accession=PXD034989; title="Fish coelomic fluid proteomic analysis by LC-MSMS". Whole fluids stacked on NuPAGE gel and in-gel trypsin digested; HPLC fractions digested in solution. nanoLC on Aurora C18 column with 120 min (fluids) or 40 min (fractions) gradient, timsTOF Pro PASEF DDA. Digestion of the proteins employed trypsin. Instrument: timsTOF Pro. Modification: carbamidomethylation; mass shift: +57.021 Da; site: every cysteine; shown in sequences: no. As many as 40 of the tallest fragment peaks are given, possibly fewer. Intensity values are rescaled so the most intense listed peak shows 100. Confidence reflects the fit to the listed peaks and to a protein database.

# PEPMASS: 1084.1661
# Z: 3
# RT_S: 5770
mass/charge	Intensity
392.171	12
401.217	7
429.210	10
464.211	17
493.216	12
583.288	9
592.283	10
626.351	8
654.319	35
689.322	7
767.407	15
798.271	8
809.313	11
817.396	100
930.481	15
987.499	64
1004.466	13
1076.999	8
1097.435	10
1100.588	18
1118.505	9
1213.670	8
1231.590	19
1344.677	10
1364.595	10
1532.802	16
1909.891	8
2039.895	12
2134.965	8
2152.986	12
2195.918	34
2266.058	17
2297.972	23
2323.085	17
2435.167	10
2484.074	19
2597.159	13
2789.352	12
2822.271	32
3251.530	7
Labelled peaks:
  401.217 a4
  429.210 b4
  583.288 b6
  654.319 b7
  767.407 b8
  798.271 y6
  1097.435 y8
  1364.595 y11
  2297.972 y21
  2323.085 b24-NH3
  2484.074 y23
  2597.159 y24
  2822.271 y27
Best hit: [-17.0265]-QLGFPGAISVTPGGQYGEGSGPIWLDDM[+15.9949]NCK
Estimated confidence: fairly confident
Modified residues: cyclisation to pyroglutamate on the N-terminus and oxidation on M28
Elemental formula: C143H212N36O47S2
Calculated monoisotopic mass: 3249.4747 Da
Precursor error: +0.5 ppm
Explained intensity: 30%
Neutral mass: 3249.476 Da
Order taken from the database: Q1-F4, P5-G6, S9-V10, T11-S20, G21-I23, W24-L25, D26-K31